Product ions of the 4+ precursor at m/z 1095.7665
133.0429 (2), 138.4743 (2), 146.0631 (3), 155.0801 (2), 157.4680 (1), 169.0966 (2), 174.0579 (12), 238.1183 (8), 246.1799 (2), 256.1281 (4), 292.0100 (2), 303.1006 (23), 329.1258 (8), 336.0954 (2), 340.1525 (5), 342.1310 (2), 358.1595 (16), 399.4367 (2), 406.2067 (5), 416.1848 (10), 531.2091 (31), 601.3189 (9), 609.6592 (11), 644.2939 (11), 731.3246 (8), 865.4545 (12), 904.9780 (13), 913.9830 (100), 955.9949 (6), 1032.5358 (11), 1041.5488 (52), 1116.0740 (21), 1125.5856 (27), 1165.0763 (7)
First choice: (ac)-MELDLSPPHLSSS(ph)PEDLC(cam)PAPGTPPGTPRPPDTPLPEEVK
Probability correct: 0.60
Other candidates: (ac)-MELDLSPPHLSS(ph)SPEDLC(cam)PAPGTPPGTPRPPDTPLPEEVK (prob. 0.15); (ac)-MELDLSPPHLS(ph)SSPEDLC(cam)PAPGTPPGTPRPPDTPLPEEVK (prob. 0.15)
Protein: Growth factor receptor-bound protein 7 (GRB7, Q14451)
Peak identities, taking the likeliest candidate:
ion	m/z
imm(C(cam))	133.0429
a1	146.0631
internal-PG	155.0801
internal-PA	169.0966
b1	174.0579
internal-PGT-H2O	238.1183
y2	246.1799
internal-PGT	256.1281
b2	303.1006
internal-C(cam)PA	329.1258
internal-PED	342.1310
internal-ELD	358.1595
b3	416.1848
b4	531.2091
y5	601.3189
y17+++	609.6592
b5	644.2939
b6	731.3246
y16++	865.4545
y17-H2O++	904.9780
y17++	913.9830
y18-NH3++	955.9949
y20-H2O++	1032.5358
y20++	1041.5488
y22++	1125.5856

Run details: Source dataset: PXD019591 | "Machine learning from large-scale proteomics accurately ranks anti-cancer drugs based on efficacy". Origin (species): Homo sapiens. Sample conditions: material: cancer cell line. Peptides were produced with trypsin as the protease. The instrument in this experiment was Q Exactive Plus.